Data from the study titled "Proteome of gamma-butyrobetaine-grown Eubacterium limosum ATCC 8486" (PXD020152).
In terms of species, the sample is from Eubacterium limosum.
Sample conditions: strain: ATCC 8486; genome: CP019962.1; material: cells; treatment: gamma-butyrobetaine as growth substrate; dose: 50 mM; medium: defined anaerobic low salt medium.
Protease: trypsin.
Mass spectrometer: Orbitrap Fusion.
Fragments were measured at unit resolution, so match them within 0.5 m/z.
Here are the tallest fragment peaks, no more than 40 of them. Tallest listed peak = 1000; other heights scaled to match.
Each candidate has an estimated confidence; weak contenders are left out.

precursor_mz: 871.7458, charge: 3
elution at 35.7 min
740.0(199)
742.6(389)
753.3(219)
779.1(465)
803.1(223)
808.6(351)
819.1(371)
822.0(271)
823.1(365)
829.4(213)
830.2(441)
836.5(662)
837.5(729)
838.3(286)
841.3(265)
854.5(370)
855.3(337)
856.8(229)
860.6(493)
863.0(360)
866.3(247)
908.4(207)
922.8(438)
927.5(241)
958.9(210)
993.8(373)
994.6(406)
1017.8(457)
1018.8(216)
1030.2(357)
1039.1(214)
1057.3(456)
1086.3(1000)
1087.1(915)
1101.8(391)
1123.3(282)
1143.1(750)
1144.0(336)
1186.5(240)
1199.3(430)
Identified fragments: 753.3 -> b8-NH3, 779.1 -> b14++, 829.4 -> y13++, 855.3 -> y7, 922.8 -> y15++, 927.5 -> b17-H2O++, 993.8 -> y17++, 1017.8 -> b18++, 1057.3 -> y9, 1086.3 -> y19++, 1143.1 -> y20++
Candidate: TNLIN(deam)AAAGEREEWSDLYNNFGK (likely, 65%) or TN(deam)LINAAAGEREEWSDLYNNFGK (long shot, 15%)
These differ only in where the modification sits.